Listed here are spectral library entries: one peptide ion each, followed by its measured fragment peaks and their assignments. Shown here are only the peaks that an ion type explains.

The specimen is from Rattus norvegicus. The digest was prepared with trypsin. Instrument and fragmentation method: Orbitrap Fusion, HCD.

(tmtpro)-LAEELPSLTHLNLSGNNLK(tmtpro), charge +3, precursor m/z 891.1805
(167.081 0.075) (int. PS-H2O)
(185.092 0.083) (int. PS)
(211.119 0.068) (int. TH-CO)
(223.155 0.083) (int. HL-CO)
(228.134 0.040) (int. LN)
(239.114 0.084) (int. TH)
(251.150 0.106) (int. HL)
(280.166 0.090) (int. LPS-H2O)
(298.176 0.058) (int. LPS)
(305.214 0.183) (whole tag)
(330.130 0.038) (int. AEE)
(352.198 0.061) (int. LTH)
(365.193 0.073) (int. HLN)
(390.304 0.098) (a1+)
(399.224 0.077) (int. PSLT)
(418.299 0.339) (b1+)
(451.320 0.504) (y1+)
(466.241 0.041) (int. THLN)
(489.336 0.154) (b2+)
(536.283 0.046) (int. PSLTH)
(564.404 0.173) (y2+)
(618.378 0.218) (b3+)
(678.447 0.113) (y3+)
(689.388 0.159) (b10-H2O++)
(698.394 0.211) (b10++)
(707.411 0.059) (y10++)
(719.426 0.055) (a4+)
(747.421 0.730) (b4+)
(754.937 0.130) (b11++)
(792.490 0.087) (y4+)
(811.957 0.253) (b12++)
(832.510 0.090) (a5+)
(849.511 0.189) (y5+)
(859.501 0.072) (b13-H2O++)
(860.505 1.000) (b5+)
(868.500 0.070) (b13++)
(906.519 0.038) (y14++)
(919.518 0.055) (y6-NH3+)
(936.544 0.332) (y6+)
(1026.579 0.088) (b7-H2O+)
(1044.590 0.131) (b7+)
(1049.627 0.109) (y7+)
(1139.663 0.067) (b8-H2O+)
(1146.645 0.066) (y8-NH3+)
(1157.673 0.105) (b8+)
(1163.670 0.198) (y8+)
(1240.710 0.140) (b9-H2O+)
(1258.720 0.219) (b9+)
(1276.754 0.088) (y9+)
Posterior probability: 99%

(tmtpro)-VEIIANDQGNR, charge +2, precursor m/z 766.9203
(158.092 0.042) (y1-NH3+)
(175.119 0.134) (y1+)
(243.134 0.022) (int. EI)
(272.135 0.078) (y2-NH3+)
(289.162 0.026) (y2+)
(301.114 0.033) (int. AND)
(305.214 0.109) (whole tag)
(329.156 0.033) (y3-NH3+)
(346.183 0.069) (y3+)
(356.218 0.019) (int. EII)
(376.288 0.185) (a1+)
(404.283 0.266) (b1+)
(456.231 0.102) (y4-H2O+)
(457.215 0.146) (y4-NH3+)
(474.241 1.000) (y4+)
(505.329 0.021) (a2+)
(533.325 0.309) (b2+)
(572.242 0.037) (y5-NH3+)
(589.269 0.048) (y5+)
(618.414 0.042) (a3+)
(646.409 0.279) (b3+)
(686.284 0.053) (y6-NH3+)
(703.311 0.037) (y6+)
(757.323 0.024) (y7-NH3+)
(757.914 0.025) (parent-H2O++)
(758.408 0.048) (parent-NH3++)
(759.493 0.154) (b4+)
(774.348 0.131) (y7+)
(830.529 0.081) (b5+)
(887.432 0.109) (y8+)
(944.573 0.026) (b6+)
(1000.516 0.159) (y9+)
(1059.600 0.083) (b7+)
(1111.548 0.024) (y10-H2O+)
(1129.558 0.191) (y10+)
Posterior probability: 99%